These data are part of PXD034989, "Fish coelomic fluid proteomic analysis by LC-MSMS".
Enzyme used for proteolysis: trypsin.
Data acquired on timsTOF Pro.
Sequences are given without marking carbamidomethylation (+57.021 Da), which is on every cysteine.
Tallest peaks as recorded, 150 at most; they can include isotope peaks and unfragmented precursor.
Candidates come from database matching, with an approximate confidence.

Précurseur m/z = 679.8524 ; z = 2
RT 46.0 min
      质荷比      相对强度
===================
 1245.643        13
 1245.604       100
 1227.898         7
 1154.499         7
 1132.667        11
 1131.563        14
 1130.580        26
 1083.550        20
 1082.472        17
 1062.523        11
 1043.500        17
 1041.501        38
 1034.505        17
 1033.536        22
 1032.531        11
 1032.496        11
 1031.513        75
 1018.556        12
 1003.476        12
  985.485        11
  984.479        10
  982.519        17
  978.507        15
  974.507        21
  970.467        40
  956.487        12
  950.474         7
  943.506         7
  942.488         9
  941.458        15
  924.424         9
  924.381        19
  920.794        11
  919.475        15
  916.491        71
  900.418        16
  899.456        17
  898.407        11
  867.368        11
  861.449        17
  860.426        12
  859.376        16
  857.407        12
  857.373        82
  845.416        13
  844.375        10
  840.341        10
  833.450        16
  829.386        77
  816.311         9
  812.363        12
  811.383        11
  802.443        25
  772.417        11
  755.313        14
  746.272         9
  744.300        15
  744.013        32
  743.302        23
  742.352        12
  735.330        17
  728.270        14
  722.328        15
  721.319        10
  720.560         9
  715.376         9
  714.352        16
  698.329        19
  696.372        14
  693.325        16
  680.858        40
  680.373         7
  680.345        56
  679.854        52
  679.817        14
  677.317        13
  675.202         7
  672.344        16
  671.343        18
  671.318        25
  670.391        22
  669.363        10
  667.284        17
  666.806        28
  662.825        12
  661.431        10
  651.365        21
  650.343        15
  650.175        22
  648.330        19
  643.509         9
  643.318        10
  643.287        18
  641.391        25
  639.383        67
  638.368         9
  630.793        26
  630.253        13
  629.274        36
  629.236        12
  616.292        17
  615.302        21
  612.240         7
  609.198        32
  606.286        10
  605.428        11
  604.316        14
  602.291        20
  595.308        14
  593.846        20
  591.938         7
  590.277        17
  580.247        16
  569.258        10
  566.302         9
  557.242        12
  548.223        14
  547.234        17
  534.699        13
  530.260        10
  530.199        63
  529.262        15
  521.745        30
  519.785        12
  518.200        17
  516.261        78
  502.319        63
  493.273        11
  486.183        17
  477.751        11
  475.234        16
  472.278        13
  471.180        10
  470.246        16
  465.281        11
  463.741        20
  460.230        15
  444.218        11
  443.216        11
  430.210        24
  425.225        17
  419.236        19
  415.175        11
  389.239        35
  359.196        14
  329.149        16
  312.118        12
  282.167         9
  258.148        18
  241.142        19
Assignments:
- y3, 389.239
- y4, 502.319
- y5, 639.383
- y6, 802.443
- y7, 916.491
- y8, 1031.513
- y8^2, 516.261
- y9, 1130.580
- y10, 1245.604
- b4, 443.216
- b7, 857.373
- b8, 970.467
- b9, 1083.550
- y2-H2O, 258.148
- y7-NH3, 899.456
- b7-NH3, 840.341
- a7, 829.386
- parent-NH3^2, 671.343
- parent^2, 679.854
- internal HIIE, 493.273
- internal DNYH, 530.199
Interpretation: LDVDNYHIIEK
Certainty: confident
Alternative assignments: none in contention
PTMs: none
Elemental formula: C61H95N15O20
Monoisotopic mass: 1357.6878 Da
Bond coverage: 9 of 10
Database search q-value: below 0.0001
Protein match: Semaphorin 7A (JohnMiltonHagen blood group) (sema7a, A0A8C9ZEI2)
Precursor neutral mass: 1357.690 Da
Order not shown by the fragments: E10-K11